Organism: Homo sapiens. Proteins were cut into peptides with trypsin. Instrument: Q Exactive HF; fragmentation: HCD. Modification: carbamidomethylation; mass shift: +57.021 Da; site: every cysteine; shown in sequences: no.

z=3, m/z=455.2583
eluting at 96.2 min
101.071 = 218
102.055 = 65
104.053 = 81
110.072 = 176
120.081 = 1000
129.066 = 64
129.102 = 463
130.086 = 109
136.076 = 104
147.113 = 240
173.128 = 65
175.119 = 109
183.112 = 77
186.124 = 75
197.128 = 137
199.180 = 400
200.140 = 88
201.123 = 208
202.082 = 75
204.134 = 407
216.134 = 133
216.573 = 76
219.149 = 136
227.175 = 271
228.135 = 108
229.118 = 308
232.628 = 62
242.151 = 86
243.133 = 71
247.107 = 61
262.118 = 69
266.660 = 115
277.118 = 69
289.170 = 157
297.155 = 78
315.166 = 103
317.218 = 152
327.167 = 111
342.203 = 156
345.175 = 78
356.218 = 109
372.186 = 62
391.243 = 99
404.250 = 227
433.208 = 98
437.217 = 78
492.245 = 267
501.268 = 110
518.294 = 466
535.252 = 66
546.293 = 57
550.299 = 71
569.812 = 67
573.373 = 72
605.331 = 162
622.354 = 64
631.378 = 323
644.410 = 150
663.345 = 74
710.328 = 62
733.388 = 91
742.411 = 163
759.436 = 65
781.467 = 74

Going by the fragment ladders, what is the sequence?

The neutral mass calculated from the precursor m/z 455.2583 and charge 3+ is 1362.753 Da.

y series from the C-terminal end, starting value H2O + H+ (19.018):
y1 147.113: +128.095 = K
y2 204.134: +57.021 = G
y3 317.218: +113.084 = L/I
y4 404.250: +87.032 = S
y5 518.294: +114.044 = N
y6 631.378: +113.084 = L/I
y7 759.436: +128.058 = Q
Remaining mass between the last y ion and MH+: 604.32 = a gap of unknown composition

Start at 1.007 (a proton) and follow the b series from the N-terminus:
b2 216.134: +215.127 = possibly K + S (order not shown)
b3 345.175: +129.041 = E
b4 492.245: +147.070 = F
b5 605.331: +113.086 = L/I
b6 733.388: +128.057 = Q

Combined: {215.127}EFLQLNSLGK. These steps give only the mass of each gap. Each L may be isoleucine.

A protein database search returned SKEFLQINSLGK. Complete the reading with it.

215.127 Da is SK, whose residues add up to 215.127.
Total: 1362.751 Da calculated, 1362.753 Da from the precursor.

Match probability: 0.99
Peak identities:
Q immonium 101.071
E immonium 102.055
F immonium 120.081
y1-H2O 129.102
y1-NH3 130.086
y1 147.113
int. SL-CO 173.128
int. SL-H2O 183.112
y2-H2O 186.124
int. IN-CO 200.140
int. SL 201.123
int. NS 202.082
y2 204.134
b2 216.134
int. IN 228.135
int. LQ 242.151
int. EF 277.118
int. INS-H2O 297.155
int. INS 315.166
y3 317.218
b3-H2O 327.167
b3 345.175
int. NSLG 372.186
y4 404.250
b4 492.245
y5-NH3 501.268
y5 518.294
b5 605.331
y6 631.378
b6 733.388
y7-NH3 742.411
y7 759.436